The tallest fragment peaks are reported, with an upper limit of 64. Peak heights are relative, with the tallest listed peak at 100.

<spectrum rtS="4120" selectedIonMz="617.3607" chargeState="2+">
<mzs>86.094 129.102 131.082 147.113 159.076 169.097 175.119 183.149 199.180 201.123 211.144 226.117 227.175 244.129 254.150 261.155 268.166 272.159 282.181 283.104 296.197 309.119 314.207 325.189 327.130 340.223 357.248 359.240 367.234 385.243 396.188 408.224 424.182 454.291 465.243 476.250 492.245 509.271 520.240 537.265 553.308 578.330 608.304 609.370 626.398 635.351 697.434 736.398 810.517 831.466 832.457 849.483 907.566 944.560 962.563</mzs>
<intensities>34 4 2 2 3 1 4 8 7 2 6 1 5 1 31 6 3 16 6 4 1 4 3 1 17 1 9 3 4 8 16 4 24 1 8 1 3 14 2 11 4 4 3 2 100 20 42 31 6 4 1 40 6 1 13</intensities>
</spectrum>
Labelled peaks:
  147.113 y(1) +K
  261.155 y(2) +N
  408.224 y(3) +F
  465.243 y(4) +G
  578.330 y(5) +L
  635.351 y(6) +G
  736.398 y(7) +T
  849.483 y(8) +L
  962.563 y(9) +I
  159.076 b(2) +AS
  272.159 b(3) +L
  385.243 b(4) +I
  129.102 y(1)-H2O
  244.129 y(2)-NH3
  831.466 y(8)-H2O
  832.457 y(8)-NH3
  944.560 y(9)-H2O
  254.150 b(3)-H2O
  367.234 b(4)-H2O
  131.082 a(2)
  357.248 a(4)
  199.180 internal-LI-CO
  201.123 internal-SL
  227.175 internal-LI
  296.197 internal-SLI-H2O
  314.207 internal-SLI
  86.094 Imm-L/I
Best match: ASLILTGLGFNK
Estimated probability: 0.90
Bonds covered: 10 of 11; From protein: ABC transporter domain-containing protein (SMACR_05099, A0A8S8ZWU8); Position in protein: 205-216

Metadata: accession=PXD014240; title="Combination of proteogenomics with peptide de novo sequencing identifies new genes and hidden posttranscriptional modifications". The sample derives from Sordaria macrospora. Experimental condition: strain: R19027 (wild type); genotype: wild type; genome: PRJNA391581; material: mycelium; time: 7 days; medium: BMM liquid medium; method: trypsin digestion, pH 8. Cleaved with trypsin.